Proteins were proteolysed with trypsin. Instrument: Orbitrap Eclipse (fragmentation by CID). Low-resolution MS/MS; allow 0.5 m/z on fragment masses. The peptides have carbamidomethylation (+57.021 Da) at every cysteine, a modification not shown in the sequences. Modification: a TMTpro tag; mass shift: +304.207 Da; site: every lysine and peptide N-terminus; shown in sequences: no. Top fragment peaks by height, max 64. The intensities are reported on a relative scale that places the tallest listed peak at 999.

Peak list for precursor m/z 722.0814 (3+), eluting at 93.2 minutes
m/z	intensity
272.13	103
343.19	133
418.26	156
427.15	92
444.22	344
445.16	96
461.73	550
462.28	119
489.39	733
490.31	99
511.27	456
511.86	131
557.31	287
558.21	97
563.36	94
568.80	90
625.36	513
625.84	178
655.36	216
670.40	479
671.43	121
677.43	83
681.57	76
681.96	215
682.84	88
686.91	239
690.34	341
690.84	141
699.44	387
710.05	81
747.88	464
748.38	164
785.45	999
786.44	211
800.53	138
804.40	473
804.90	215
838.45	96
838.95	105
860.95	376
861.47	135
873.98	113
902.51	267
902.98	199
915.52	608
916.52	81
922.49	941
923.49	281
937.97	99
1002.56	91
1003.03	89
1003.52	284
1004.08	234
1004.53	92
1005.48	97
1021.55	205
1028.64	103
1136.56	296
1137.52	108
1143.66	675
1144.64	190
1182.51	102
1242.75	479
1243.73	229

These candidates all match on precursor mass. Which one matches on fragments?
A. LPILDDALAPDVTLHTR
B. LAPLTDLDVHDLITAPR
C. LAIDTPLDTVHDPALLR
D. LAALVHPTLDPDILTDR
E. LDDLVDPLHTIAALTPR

Best fit: B

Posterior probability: 99%
Assignments:
272.13	y2
343.19	y3
444.22	y4
557.31	y5
670.40	y6
785.45	y7
922.49	y8
461.73	y8(2+)
1021.55	y9
511.27	y9(2+)
1136.56	y10
568.80	y10(2+)
625.36	y11(2+)
838.95	y15(2+)
873.98	y16(2+)
418.26	b1
699.44	b4
800.53	b5
915.52	b6
1028.64	b7
1143.66	b8
1242.75	b9
690.34	b10(2+)
747.88	b11(2+)
804.40	b12(2+)
860.95	b13(2+)
1003.52	y9-H2O
563.36	b8-H2O(2+)
902.51	b14-H2O(2+)
937.97	b15-H2O(2+)
489.39	b2 or y13(3+)
445.16	y4 M+1
558.21	y5 M+1
671.43	y6 M+1
786.44	y7 M+1
916.52	b6 M+1
923.49	y8 M+1
1137.52	y10 M+1
1144.64	b8 M+1
1243.73	b9 M+1